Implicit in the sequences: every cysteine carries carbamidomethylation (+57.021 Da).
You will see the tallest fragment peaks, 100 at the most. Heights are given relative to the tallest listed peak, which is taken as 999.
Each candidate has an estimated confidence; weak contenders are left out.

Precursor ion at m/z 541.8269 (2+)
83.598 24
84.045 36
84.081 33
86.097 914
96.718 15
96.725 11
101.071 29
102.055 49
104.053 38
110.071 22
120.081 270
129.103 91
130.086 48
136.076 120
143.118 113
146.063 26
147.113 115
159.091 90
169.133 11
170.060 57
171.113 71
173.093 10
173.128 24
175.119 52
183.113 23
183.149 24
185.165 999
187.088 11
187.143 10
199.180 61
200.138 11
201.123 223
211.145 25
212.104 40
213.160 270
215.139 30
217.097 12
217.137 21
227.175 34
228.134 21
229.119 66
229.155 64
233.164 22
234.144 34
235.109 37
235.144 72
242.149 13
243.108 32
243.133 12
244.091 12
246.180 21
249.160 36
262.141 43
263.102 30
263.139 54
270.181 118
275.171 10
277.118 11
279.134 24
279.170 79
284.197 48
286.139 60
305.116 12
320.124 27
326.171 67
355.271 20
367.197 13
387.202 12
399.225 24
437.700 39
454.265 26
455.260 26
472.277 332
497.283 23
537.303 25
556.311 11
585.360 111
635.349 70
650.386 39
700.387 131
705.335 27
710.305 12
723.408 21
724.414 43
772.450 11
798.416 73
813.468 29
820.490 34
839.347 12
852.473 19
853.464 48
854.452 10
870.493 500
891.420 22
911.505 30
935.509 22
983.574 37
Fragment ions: {"185.165": "a(2)", "86.097": "immonium L/I", "870.493": "y(8)", "472.277": "y(4)", "213.160": "b(2)", "201.123": "int. ID-CO", "700.387": "y(6)", "270.181": "b(3)", "147.113": "y(1)", "143.118": "int. IG-CO", "585.360": "y(5)", "129.103": "y(1)-H2O", "171.113": "int. IG", "326.171": "int. DLP", "229.119": "int. ID", "286.139": "int. GID", "853.464": "y(8)-NH3", "130.086": "y(1)-NH3", "284.197": "int. IGI", "262.141": "y(2)", "983.574": "y(9)", "84.081": "immonium K-NH3", "813.468": "y(7)", "454.265": "y(4)-H2O", "211.145": "int. LP", "183.149": "int. LP-CO", "399.225": "int. IGID"}
Proposed peptides:
  VIGIDLPLDK, 99%
Formula: C50H87N11O15
Intensity explained: 66%
Measured neutral mass: 1081.639 Da

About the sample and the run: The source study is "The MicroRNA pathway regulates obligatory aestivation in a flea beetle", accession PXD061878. The biological source of the sample is Psylliodes chrysocephalus. The sample: material: whole body, adult females (pool of 4). Proteins were proteolysed with trypsin. The mass spectrometer used was Q Exactive, with HCD as the fragmentation method.